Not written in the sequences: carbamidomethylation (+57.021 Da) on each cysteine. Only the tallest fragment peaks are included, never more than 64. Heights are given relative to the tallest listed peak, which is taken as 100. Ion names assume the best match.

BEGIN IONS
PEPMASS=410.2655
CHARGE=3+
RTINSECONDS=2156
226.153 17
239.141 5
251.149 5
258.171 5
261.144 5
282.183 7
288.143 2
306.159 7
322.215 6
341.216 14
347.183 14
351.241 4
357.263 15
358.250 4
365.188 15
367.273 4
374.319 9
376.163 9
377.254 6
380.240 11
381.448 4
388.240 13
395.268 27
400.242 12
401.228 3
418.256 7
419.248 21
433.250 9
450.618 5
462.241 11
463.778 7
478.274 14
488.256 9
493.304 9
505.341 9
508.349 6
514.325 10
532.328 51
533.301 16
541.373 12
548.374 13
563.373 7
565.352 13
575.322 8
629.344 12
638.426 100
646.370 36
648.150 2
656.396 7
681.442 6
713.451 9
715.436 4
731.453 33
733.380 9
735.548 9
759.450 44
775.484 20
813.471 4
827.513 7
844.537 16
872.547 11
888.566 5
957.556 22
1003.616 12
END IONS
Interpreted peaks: 541.37 y5; 638.43 y6 +P; 775.48 y7 +H; 388.24 y7++; 888.57 y8 +I; 341.22 b3 +IIN; 759.45 b7; 872.55 b8 +L; 493.30 b9++ +L; 226.15 y2-H2O; 731.45 a7; 844.54 a8; 282.18 PAL internal; 395.27 PALL internal; 478.27 INIH internal
Putative peptide: IINIHPALLPK
Posterior probability: 0.99
Next best: none close
Modifications: none
Formula: C59H101N15O13
Theoretical neutral mass: 1227.7703 Da
Precursor mass error: +3.5 ppm
Share of listed intensity explained: 41%
Backbone bonds with an ion: 7 of 10
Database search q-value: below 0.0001
From protein: Phosphoribosylglycinamide formyltransferase (purN, A0A1M5HCP1)
Location: 99-109
Species: Flavobacterium johnsoniae
Observed mass: 1227.775 Da
Residues the ladder does not order: I1-N3, P10-K11

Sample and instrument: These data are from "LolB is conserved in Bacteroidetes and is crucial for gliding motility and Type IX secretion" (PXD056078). The sample was prepared from Flavobacterium johnsoniae. The protease here was trypsin. Measured on timsTOF Pro.